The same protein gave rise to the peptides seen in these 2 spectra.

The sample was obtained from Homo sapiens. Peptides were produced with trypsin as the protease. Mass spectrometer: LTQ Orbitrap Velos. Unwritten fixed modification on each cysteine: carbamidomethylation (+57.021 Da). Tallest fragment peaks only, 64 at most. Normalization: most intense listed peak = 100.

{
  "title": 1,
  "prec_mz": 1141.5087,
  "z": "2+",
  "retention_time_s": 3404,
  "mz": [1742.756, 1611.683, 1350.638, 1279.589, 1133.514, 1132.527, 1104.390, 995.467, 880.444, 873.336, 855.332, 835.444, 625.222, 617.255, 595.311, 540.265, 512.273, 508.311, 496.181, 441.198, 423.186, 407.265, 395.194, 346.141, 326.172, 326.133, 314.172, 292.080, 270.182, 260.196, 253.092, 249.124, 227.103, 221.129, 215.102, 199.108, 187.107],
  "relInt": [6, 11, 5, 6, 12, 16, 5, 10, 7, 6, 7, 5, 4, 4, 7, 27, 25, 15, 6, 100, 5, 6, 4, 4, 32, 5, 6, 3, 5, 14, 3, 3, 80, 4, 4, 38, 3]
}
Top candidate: PEVDVMCTAFHDNEETFLK (very high, 99%)
Marked peaks:
260.20  y2
407.27  y3
508.31  y4
880.44  y7
995.47  y8
1132.53  y9
1279.59  y10
1350.64  y11
1742.76  y14
227.10  b2
326.17  b3
441.20  b4
540.27  b5
423.19  b4-H2O
199.11  a2
512.27  a5
187.11  VD-CO internal
215.10  VD internal
221.13  TF-CO internal
249.12  TF internal
253.09  HD internal
292.08  MC internal
314.17  VDV internal
346.14  DVM internal
496.18  HDNE internal

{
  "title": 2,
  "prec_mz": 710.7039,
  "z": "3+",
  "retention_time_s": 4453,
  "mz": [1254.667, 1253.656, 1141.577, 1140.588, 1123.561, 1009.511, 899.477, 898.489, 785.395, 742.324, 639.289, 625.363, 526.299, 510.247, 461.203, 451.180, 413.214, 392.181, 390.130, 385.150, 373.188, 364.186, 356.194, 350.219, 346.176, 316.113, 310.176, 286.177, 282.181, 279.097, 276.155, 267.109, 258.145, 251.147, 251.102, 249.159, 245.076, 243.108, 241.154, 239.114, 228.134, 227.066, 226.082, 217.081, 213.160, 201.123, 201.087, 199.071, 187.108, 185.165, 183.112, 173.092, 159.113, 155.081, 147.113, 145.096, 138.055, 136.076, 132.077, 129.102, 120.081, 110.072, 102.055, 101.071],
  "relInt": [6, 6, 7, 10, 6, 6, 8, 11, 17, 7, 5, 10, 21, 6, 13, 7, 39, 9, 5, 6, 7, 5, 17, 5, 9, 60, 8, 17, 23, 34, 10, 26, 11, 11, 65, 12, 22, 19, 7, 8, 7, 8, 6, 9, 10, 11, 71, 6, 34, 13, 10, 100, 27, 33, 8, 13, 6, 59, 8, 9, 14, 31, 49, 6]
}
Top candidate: AEDYLSVVLNQLCVLHEK (very high, 99%)
Marked peaks:
147.11  y1
276.16  y2
413.21  y3
526.30  y4
625.36  y5
785.40  y6
898.49  y7
1140.59  y9
1253.66  y10
201.09  b2
316.11  b3
129.10  y1-H2O
258.15  y2-H2O
1009.51  y8-NH3
1123.56  y9-NH3
899.48  y15-NH3++
173.09  a2
159.11  SV-CO internal
183.11  LS-H2O internal
185.17  VL-CO internal
187.11  SV internal
201.12  LS internal
213.16  VL internal
217.08  ED-CO internal
227.07  ED-H2O internal
228.13  LN internal
239.11  HE-CO internal
243.11  NQ internal
245.08  ED internal
251.10  DY-CO internal
267.11  HE internal
279.10  DY internal
286.18  SVV internal
346.18  YLS-H2O internal
350.22  VLH internal
356.19  LNQ internal
364.19  YLS internal
373.19  LCV internal
392.18  DYL internal
510.25  CVLH internal
101.07  imm(Q)
102.06  imm(E)
110.07  imm(H)
136.08  imm(Y)
1254.67  y10 13C

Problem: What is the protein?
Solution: Albumin (ALB, P02768).

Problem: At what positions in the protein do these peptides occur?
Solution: PEVDVMCTAFHDNEETFLK (142-160), AEDYLSVVLNQLCVLHEK (473-490).

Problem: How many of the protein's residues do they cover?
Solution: 37 of its 609 residues (6%).